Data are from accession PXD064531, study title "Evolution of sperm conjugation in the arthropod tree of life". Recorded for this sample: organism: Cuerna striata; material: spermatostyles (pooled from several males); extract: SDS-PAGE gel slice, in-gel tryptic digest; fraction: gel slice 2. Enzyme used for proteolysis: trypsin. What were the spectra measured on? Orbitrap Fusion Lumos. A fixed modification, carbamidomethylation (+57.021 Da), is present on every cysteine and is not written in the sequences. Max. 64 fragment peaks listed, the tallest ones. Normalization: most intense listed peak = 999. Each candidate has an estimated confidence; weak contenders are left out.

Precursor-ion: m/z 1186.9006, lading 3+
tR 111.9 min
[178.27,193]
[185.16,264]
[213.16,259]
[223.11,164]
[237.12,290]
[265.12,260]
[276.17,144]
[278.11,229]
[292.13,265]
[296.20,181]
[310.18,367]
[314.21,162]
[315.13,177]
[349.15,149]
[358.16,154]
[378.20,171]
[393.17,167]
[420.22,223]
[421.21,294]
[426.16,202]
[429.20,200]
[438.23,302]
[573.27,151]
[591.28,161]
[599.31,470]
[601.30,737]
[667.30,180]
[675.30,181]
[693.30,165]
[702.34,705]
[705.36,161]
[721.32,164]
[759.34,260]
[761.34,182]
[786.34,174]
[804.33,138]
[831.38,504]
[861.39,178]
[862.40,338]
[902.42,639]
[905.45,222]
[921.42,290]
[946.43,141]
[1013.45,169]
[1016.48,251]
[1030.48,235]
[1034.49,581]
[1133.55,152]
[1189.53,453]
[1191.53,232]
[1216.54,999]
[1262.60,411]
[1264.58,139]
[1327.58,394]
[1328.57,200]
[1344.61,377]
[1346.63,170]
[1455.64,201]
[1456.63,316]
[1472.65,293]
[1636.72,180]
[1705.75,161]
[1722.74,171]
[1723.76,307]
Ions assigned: a2 (185.16) | b2 (213.16) | int TY-CO (237.12) | int TY (265.12) | int YN (278.11) | int YQ (292.13) | b3-H2O (296.20) | y2 (310.18) | b3 (314.21) | int QGE (315.13) | int YNA (349.15) | int LDE (358.16) | int TYQ (393.17) | y3-H2O (420.22) | y3-NH3 (421.21) | int LDEA (429.20) | y3 (438.23) | y4 (601.30) | y5 (702.34) | y6 (831.38) | y7 (902.42) | b8 (905.45) | y8-NH3 (1013.45) | b9-H2O (1016.48) | y8 (1030.48) | b9 (1034.49) | b10 (1133.55) | y10 (1216.54) | b11 (1262.60) | y11-NH3 (1327.58) | y11 (1344.61) | y12-NH3 (1455.64) | y12 (1472.65) | y14-NH3 (1705.75) | y14 (1722.74) | y14 isotope (1723.76)
Candidate: LVTYLDEAEVELYNAISYQQGEQAETYQYK (very high, 99%)
Mods: none
Calculated mass: 3557.6726 Da
Matched intensity: 66%
Cleavages seen: 17 of 29
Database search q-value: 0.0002
Protein match: Hemocyanin C-terminal domain-containing protein (g.40490, A0A1B6F4M6)
Location: 1-30
Precursor neutral mass: 3557.680 Da
Residues the ladder does not order: L1-V2, Y4-A8, L12-I16, S17-Y18, G21-E22, Y29-K30